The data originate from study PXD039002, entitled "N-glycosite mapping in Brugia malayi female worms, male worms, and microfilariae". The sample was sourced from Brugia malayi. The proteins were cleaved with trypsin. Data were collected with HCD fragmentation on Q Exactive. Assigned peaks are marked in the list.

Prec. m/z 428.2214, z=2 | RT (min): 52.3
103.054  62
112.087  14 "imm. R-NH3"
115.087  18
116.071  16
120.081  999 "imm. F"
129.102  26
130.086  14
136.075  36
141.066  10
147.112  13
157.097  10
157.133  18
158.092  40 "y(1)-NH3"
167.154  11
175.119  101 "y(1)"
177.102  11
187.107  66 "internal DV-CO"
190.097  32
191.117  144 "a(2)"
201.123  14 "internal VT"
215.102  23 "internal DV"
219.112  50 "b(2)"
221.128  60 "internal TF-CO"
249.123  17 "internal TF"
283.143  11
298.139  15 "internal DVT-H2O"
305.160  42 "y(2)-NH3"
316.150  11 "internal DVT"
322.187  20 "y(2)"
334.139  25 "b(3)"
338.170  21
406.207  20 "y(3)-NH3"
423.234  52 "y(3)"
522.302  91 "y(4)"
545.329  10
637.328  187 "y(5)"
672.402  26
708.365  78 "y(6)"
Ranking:
1. FADVTFR (near certain, 99%)
Monoisotopic mass: 854.4287 Da
Precursor error: -0.5 ppm
Bonds covered: 6 of 6
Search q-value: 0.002
Species: Brugia malayi
Precursor neutral mass: 854.428 Da
Specificity: one end was not made by the enzyme
Stretches of unproven order: none